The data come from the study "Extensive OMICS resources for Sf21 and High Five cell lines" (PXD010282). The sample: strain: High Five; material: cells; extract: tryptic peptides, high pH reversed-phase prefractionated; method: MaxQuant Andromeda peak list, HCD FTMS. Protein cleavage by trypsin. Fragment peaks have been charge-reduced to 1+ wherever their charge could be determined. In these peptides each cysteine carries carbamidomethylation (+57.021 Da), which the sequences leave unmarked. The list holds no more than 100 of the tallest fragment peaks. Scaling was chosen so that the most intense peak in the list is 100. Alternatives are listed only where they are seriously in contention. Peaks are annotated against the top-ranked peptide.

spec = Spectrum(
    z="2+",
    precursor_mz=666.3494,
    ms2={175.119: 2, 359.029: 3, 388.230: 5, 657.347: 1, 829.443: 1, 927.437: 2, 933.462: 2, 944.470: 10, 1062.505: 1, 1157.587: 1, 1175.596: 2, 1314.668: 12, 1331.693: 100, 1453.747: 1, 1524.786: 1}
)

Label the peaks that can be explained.
175.119 -> y1, 388.230 -> y3, 933.462 -> y8, 1062.505 -> y9, 1175.596 -> y10, 829.443 -> b7, 944.470 -> b8, 1157.587 -> b10, 927.437 -> b8-NH3, 657.347 -> p-H2O++, 1331.693 -> p

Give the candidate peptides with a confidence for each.
RIESLTEDVNR (0.99)

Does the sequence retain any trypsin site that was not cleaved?
1, after R1.

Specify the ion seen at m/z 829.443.
The peak at m/z 829.443 belongs to b7, i.e. the first 7 residues (RIESLTE), charge 1+.

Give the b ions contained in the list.
b7, b8 and b10.